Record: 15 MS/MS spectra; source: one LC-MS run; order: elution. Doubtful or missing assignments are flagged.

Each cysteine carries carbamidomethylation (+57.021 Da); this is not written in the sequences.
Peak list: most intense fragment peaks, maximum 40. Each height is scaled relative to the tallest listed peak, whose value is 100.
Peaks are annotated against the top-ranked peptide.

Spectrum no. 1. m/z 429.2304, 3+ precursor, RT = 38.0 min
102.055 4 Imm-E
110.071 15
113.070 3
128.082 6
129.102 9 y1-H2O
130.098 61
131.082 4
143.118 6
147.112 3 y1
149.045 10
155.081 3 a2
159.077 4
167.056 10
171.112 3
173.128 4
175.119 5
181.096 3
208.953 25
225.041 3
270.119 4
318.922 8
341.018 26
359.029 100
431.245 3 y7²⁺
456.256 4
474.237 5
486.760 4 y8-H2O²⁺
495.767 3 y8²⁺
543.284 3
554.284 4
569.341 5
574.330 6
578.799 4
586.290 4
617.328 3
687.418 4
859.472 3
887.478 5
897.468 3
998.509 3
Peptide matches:
1. (pyro)-QALESLDKDRK | 90%
Elemental formula: C54H92N16O20
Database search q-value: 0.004
From protein: Glutamine synthetase (glnA, P09826)
Measured neutral mass: 1284.669 Da
Order not fixed by the main ion series: Q1-L3, S5-R10

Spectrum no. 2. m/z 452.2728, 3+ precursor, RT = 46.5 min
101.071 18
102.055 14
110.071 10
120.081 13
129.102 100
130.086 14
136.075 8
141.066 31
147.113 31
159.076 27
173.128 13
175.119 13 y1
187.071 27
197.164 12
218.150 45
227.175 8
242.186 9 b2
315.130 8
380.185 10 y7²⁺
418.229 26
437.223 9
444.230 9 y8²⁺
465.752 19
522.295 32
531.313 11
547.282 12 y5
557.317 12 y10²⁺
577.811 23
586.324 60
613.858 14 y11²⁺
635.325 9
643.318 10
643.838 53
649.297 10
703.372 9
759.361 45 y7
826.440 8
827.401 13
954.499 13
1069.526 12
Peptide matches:
1. KILLKPDGTVDR | 99%
Elemental formula: C60H107N17O18
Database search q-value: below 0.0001
Measured neutral mass: 1353.797 Da
Order not fixed by the main ion series: P6-D7, G8-D11
Apparently also in the isolation window: ADQIRNELAEAK (3+), giving 147.11 -> y1 | 187.07 -> b2 | 218.15 -> y2 | 315.13 -> b3 | 418.23 -> y4 | 531.31 -> y5 | 827.40 -> b7

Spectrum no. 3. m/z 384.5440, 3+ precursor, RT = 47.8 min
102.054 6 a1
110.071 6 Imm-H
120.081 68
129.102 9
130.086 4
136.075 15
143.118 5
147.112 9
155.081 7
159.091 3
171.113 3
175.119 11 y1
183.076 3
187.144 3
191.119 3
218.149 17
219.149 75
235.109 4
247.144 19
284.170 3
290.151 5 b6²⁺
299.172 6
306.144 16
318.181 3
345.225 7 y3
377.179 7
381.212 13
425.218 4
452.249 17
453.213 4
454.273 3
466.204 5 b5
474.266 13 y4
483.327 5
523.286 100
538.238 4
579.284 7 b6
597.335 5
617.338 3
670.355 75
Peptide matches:
1. EHAAGLVEAVR | 90%
Elemental formula: C49H82N16O16
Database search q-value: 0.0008
Measured neutral mass: 1150.610 Da
Order not fixed by the main ion series: E1-G5, A9-V10

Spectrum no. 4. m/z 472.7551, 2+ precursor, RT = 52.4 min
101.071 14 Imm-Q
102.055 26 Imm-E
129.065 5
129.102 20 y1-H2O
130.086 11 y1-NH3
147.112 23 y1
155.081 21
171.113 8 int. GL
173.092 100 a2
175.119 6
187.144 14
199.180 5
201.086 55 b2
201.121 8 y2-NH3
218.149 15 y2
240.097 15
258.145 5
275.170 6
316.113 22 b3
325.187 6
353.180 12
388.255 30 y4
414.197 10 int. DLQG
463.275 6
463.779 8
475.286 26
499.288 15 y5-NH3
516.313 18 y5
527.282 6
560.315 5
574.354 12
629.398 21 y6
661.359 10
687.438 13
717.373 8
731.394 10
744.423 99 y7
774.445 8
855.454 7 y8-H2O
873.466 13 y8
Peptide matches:
1. AEDLQGLAK | 99%
Elemental formula: C40H69N11O15
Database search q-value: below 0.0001
Measured neutral mass: 943.496 Da
Order not fixed by the main ion series: G6-L7

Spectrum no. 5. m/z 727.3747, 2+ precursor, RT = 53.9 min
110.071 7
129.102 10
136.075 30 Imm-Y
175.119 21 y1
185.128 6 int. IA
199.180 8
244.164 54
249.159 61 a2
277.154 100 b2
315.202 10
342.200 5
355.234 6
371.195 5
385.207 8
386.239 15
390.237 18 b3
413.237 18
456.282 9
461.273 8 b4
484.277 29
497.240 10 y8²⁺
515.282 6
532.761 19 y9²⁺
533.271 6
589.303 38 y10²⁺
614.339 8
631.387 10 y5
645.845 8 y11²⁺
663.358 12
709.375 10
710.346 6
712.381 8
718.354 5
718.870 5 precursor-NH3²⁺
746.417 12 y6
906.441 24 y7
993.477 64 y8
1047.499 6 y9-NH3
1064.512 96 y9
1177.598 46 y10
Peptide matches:
1. YLIASCDQSLKR | 99%
Elemental formula: C62H104N18O20S
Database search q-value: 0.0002
Measured neutral mass: 1452.735 Da
Order not fixed by the main ion series: Q8-K11

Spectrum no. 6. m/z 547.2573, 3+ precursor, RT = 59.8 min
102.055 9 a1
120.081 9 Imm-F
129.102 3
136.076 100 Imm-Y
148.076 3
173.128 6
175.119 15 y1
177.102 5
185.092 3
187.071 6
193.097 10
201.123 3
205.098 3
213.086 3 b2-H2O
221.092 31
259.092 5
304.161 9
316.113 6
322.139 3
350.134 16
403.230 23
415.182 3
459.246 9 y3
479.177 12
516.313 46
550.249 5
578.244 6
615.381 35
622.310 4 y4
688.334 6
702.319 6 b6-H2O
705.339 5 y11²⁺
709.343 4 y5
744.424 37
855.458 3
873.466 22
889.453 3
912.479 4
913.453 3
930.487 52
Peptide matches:
1. ETAFRDPNSYFHR | 90%
Elemental formula: C73H102N22O22
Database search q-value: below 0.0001
Measured neutral mass: 1638.750 Da
Order not fixed by the main ion series: E1-T2, A3-N8, F11-H12
Apparently also in the isolation window: YGEEVIVER (2+), giving 221.09 -> b2 | 304.16 -> y2 | 350.13 -> b3 | 403.23 -> y3 | 479.18 -> b4 | 516.31 -> y4 | 578.24 -> b5 | 615.38 -> y5 | 744.42 -> y6 | 873.47 -> y7 | 930.49 -> y8

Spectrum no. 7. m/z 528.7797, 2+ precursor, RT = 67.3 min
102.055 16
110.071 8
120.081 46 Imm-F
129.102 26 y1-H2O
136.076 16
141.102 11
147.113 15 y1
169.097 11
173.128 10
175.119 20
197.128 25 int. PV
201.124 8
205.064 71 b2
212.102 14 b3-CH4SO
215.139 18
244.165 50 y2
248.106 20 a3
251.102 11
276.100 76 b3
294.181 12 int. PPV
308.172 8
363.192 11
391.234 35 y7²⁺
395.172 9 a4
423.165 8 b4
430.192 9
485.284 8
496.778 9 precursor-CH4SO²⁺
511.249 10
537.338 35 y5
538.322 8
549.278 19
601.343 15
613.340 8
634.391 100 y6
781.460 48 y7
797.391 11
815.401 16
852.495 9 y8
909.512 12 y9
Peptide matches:
1. M(ox)GAFPPPVPK | 99%
Elemental formula: C50H77N11O12S
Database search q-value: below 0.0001
Measured neutral mass: 1055.545 Da
Order not fixed by the main ion series: P6-V8

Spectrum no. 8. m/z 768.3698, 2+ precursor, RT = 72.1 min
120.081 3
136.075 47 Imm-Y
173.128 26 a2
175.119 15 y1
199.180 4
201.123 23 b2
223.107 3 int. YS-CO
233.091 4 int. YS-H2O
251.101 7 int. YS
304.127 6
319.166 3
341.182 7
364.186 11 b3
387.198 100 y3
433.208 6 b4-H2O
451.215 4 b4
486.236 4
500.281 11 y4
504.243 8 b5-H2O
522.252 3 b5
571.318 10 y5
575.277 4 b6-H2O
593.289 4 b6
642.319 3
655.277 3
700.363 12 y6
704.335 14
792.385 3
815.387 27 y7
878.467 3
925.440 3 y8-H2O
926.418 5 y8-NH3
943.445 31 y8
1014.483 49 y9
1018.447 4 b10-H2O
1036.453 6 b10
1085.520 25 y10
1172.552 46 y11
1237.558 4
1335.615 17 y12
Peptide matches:
1. SLYSAAQDEAIPDR | 99%
Elemental formula: C65H102N18O25
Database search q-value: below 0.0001
Measured neutral mass: 1534.725 Da
Order not fixed by the main ion series: S1-L2, P12-D13

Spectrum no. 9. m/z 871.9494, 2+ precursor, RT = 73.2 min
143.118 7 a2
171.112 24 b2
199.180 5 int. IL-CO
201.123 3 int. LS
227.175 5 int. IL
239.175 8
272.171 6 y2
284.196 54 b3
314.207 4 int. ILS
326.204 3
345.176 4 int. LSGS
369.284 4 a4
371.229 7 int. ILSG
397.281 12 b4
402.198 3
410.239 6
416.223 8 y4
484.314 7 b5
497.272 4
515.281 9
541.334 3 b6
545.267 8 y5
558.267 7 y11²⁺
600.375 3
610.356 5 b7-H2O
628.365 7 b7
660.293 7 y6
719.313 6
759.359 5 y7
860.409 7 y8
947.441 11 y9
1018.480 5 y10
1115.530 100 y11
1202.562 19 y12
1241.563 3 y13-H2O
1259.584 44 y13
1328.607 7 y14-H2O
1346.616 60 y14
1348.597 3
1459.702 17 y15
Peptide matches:
1. AVILSGSPASTVDEGSPR | 99%
Elemental formula: C73H123N21O28
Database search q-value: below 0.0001
Measured neutral mass: 1741.884 Da
Order not fixed by the main ion series: A1-V2, G15-S16, P17-R18

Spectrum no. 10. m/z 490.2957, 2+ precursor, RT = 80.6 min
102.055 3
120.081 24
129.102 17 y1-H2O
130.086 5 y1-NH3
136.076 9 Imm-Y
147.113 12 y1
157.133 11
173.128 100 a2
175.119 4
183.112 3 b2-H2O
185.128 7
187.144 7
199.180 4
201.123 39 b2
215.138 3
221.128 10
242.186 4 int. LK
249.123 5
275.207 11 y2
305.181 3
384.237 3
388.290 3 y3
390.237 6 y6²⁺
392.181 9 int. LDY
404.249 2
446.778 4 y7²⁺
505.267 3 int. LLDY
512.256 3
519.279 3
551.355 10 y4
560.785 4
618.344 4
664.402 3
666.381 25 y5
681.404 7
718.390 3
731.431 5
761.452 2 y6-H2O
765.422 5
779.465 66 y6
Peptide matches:
1. SLLDYLKK | 99%
Elemental formula: C46H78N10O13
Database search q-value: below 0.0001
Measured neutral mass: 978.577 Da
Order not fixed by the main ion series: none

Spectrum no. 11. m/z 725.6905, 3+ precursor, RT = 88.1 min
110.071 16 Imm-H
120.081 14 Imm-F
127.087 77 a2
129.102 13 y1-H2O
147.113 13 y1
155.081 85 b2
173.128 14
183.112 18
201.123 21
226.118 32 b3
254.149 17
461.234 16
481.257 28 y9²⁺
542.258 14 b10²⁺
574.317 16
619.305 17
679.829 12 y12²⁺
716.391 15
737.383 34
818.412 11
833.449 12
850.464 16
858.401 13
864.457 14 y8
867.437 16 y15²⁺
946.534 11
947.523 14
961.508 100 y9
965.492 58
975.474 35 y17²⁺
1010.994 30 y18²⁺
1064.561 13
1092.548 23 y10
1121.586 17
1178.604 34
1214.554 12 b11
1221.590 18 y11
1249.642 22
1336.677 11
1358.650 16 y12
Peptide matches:
1. GPASEVYLHEMPGGQFTNLK | 90%
Elemental formula: C97H147N25O30S
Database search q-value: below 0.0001
Measured neutral mass: 2174.050 Da
Order not fixed by the main ion series: G1-P2, S4-E5, V6-L8, G13-L19
Apparently also in the isolation window: LSAGGVDLYIDQAK (2+), giving 201.12 -> b2 | 461.23 -> y4 | 574.32 -> y5 | 737.38 -> y6 | 850.46 -> y7 | 965.49 -> y8 | 1064.56 -> y9 | 1121.59 -> y10 | 1178.60 -> y11 | 1249.64 -> y12 | 1336.68 -> y13

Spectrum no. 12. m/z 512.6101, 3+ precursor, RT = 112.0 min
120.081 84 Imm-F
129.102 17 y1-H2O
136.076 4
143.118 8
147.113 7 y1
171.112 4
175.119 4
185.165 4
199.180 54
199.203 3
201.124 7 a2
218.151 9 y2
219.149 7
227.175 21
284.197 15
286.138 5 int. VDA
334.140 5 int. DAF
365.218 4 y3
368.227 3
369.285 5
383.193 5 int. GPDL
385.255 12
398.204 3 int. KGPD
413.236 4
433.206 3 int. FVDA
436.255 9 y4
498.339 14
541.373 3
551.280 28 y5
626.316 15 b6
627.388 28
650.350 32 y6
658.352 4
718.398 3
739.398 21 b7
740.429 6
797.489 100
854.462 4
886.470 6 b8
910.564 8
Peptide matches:
1. DLKGPDLFVDAFAK | 99%
Elemental formula: C72H110N16O21
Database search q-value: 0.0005
Measured neutral mass: 1534.808 Da
Order not fixed by the main ion series: D1-D6
Apparently also in the isolation window: LLGIEIPIR (2+), giving 175.12 -> y1 | 227.18 -> b2 | 284.20 -> b3 | 385.26 -> y3 | 498.34 -> y4 | 797.49 -> y7

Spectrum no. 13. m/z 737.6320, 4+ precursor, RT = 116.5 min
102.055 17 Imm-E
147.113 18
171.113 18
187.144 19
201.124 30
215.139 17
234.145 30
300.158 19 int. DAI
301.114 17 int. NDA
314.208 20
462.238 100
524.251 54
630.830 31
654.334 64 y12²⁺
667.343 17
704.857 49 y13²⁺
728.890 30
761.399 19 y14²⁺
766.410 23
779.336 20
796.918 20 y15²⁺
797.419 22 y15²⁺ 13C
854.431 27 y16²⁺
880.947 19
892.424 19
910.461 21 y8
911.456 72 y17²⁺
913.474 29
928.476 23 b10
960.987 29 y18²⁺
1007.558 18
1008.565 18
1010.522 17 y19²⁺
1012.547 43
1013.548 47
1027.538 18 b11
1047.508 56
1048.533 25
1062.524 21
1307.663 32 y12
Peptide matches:
1. ATLNAGGITEVVNDAITPGDKDFSALTTR | 90%
Elemental formula: C126H207N35O46
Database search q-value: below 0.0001
Measured neutral mass: 2946.499 Da
Order not fixed by the main ion series: A1-E10, P18-K21, D22-R29

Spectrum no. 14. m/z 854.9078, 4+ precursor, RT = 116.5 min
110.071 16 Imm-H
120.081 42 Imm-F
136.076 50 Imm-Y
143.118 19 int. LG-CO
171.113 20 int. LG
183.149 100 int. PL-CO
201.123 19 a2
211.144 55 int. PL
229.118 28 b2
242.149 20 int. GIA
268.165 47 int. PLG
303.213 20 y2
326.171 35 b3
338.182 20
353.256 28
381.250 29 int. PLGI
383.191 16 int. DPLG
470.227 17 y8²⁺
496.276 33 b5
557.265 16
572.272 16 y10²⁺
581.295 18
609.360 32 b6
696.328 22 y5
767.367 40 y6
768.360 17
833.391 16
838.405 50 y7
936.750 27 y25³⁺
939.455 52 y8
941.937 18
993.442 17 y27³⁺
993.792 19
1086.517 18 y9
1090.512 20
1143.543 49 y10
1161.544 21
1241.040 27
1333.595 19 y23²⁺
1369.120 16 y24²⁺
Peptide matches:
1. LDPLGIAASVDDYHELSAENYGFTAADYDRK | 99%
Elemental formula: C151H222N38O53
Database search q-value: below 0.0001
Measured neutral mass: 3415.602 Da
Order not fixed by the main ion series: L1-D2, S9-Y21, D27-D29, R30-K31

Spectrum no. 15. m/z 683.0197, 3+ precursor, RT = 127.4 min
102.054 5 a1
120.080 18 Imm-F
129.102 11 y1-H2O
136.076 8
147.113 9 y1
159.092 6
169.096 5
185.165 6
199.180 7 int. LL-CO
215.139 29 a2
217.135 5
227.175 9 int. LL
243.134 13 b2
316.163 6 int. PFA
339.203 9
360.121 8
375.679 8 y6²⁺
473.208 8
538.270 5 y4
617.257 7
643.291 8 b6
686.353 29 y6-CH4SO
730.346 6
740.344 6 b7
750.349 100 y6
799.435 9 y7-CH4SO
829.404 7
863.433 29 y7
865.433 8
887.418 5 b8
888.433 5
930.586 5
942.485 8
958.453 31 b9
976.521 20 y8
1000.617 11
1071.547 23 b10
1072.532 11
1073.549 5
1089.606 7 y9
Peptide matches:
1. EIVGDEPFALLLPDMIM(ox)K | 50%
2. EIVGDEPFALLLPDM(ox)IMK | 50%
The peaks do not settle the modification site.
Measured neutral mass: 2046.037 Da

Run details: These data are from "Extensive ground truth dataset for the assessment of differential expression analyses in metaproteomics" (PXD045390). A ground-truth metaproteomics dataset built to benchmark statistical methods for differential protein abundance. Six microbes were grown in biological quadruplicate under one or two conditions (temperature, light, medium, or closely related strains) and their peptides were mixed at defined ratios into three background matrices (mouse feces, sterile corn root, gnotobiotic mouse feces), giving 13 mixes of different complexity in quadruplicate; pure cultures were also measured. The digestion used trypsin. Mass spectrometer Orbitrap Exploris 480, fragmentation HCD.